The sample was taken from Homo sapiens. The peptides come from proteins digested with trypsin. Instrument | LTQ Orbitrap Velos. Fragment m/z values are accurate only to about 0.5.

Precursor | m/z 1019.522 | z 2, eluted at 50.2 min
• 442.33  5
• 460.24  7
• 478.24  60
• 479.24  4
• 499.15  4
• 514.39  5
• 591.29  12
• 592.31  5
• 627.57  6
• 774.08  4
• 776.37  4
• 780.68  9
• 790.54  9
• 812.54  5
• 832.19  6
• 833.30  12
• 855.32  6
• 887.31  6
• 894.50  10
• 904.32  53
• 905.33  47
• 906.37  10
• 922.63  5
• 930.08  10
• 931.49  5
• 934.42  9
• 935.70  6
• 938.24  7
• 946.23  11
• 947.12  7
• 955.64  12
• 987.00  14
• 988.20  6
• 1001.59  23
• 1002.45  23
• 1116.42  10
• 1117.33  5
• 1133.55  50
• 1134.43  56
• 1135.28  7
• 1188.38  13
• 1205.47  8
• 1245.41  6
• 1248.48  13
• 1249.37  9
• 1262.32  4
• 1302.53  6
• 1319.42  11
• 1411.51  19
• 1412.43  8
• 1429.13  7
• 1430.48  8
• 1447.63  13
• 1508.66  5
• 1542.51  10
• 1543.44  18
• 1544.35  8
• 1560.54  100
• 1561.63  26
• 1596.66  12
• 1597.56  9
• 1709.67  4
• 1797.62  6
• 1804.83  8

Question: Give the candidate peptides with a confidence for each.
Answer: KLSLGQYDNDAGGQLPFSK
Certainty: 0.99

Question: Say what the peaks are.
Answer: 1560.54 is b15, 478.24 is y4, 1134.43 is b10, 904.32 is y9, 1133.55 is y11, 1561.63 is b15 isotope, 1411.51 is y13, 1188.38 is b11-NH3, 1248.48 is y12, 1447.63 is b14, 1596.66 is y15, 833.30 is y8, 955.64 is y18^2, 591.29 is y5, 1319.42 is b13, 1116.42 is b10-H2O or y11-NH3, 1597.56 is y15 isotope, 1249.37 is y12 isotope, 1430.48 is b14-NH3, 1205.47 is b11, 1804.83 is b17, 1412.43 is y13 isotope, 1135.28 is b10 isotope, 460.24 is y4-H2O, 1245.41 is b12-NH3, 855.32 is y16^2, 1302.53 is b13-NH3, 592.31 is y5 isotope, 442.33 is b4, 499.15 is b5, 776.37 is y7, 1709.67 is y16, 479.24 is y4 isotope

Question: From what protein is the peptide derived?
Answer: Tensin-3 (TNS3, Q68CZ2), residues 774 to 792.

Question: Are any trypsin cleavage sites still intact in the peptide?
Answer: Missed after K1; count 1.

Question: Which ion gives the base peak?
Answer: The peak at m/z 1560.54 belongs to b15, i.e. the first 15 residues (KLSLGQYDNDAGGQL), charge 1+.